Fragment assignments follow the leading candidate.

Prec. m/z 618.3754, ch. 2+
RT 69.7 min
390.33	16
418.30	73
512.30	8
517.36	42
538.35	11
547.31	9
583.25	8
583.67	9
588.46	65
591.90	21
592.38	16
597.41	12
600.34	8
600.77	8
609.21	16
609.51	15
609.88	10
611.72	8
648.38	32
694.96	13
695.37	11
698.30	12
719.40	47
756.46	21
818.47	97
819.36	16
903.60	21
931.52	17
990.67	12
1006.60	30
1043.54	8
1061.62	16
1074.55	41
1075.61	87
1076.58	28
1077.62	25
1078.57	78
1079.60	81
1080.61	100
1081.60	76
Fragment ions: 648.38 y6; 719.40 y7 +A; 818.47 y8 +V; 418.30 b1 +[TMTpro]-L; 517.36 b2 +V; 588.46 b3 +A; 756.46 b5 +PA; 903.60 b6 +F; 990.67 b7 +S; 1061.62 b8 +A; 1043.54 b8-H2O; 390.33 a1; 609.21 precursor-H2O²⁺; 819.36 y8 isotope
Sequence: [TMTpro]-LVAPAFSAR
Estimated confidence: firm, 99%
Elemental formula: C51[13C]7H95N13[15N]2O14 | Monoisotopic mass: 1234.7358 Da | Intensity explained: 39% | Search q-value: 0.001 | Precursor neutral mass: 1234.736 Da | Order not fixed by the main ion series: P4-A5

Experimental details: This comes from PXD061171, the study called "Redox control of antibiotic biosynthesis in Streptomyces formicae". The sample comes from Streptomyces formicae. Recorded for this sample: material: whole-cell biomass; medium: SFM agar; time: 5 days growth. Cleaved with trypsin. Precursors were fragmented using CID; instrument: Orbitrap Eclipse. The fragment scans are low resolution (about ±0.5 m/z).